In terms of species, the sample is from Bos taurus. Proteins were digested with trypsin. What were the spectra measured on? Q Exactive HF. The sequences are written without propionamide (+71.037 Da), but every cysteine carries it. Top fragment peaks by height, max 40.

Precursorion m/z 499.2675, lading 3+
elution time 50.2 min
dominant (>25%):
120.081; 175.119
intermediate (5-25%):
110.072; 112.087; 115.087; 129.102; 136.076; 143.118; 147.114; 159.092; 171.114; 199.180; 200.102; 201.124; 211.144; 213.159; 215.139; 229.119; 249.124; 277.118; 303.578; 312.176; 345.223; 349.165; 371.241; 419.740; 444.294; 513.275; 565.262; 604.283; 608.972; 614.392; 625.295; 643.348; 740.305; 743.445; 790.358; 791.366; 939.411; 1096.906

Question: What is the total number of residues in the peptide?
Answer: Residue count: 13.

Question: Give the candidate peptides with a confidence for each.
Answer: [-17.0265]-QRDLEQEGLVAVR
Certainty: 99%

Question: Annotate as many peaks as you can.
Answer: 175.12 -> y1, 444.29 -> y4, 345.22 -> y3, 625.30 -> b5, 614.39 -> y6, 743.45 -> y7, 939.41 -> b8, 112.09 -> imm(R-NH3)

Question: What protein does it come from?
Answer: Secernin-2 (SCRN2, F1N3R0), residues 378 to 390.